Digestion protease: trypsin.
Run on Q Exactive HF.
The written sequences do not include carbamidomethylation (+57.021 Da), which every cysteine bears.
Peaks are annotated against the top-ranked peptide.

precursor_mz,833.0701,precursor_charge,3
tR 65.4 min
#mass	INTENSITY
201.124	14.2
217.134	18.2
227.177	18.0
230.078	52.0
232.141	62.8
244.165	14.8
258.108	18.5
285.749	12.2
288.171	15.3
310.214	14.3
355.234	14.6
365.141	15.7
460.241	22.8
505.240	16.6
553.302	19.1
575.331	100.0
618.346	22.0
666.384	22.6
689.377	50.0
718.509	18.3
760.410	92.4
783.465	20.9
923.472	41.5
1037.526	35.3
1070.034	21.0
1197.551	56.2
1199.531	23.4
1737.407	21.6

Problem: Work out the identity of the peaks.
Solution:
  201.124 int(SI)
  227.177 b2
  232.141 y2
  258.108 int(QE)
  288.171 y5^2+
  355.234 b3
  553.302 b5-H2O
  575.331 y5
  666.384 b6-H2O
  689.377 y6
  760.410 y7
  783.465 b7
  923.472 y8
  1037.526 y9
  1197.551 y10

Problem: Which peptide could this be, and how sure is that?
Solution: {"ILQESIVEECVCNYANPFVGR": 0.99}

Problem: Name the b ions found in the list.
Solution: b2, b3 and b7.